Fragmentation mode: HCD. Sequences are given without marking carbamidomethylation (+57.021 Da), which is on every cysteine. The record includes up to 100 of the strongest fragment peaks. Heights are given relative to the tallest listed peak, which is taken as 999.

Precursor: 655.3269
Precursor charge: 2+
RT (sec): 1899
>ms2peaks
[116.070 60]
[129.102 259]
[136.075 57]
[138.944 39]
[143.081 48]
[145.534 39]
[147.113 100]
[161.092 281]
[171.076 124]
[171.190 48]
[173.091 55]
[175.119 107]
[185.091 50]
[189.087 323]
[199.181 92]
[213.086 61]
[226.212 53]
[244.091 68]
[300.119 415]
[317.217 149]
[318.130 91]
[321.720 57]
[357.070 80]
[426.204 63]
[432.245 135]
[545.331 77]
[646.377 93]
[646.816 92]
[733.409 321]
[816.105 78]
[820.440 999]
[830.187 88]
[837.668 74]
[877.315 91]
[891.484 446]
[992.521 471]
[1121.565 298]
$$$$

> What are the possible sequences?
1. TSETASSTIDGLK 99%

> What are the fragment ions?
129.102 -> y1-H2O; 147.113 -> y1; 161.092 -> a2; 171.076 -> b2-H2O; 173.091 -> internal TA; 189.087 -> b2; 300.119 -> b3-H2O; 317.217 -> y3; 318.130 -> b3; 432.245 -> y4; 545.331 -> y5; 646.377 -> y6; 646.816 -> parent-NH3^2; 733.409 -> y7; 820.440 -> y8; 891.484 -> y9; 992.521 -> y10; 1121.565 -> y11

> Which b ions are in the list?
b2 and b3.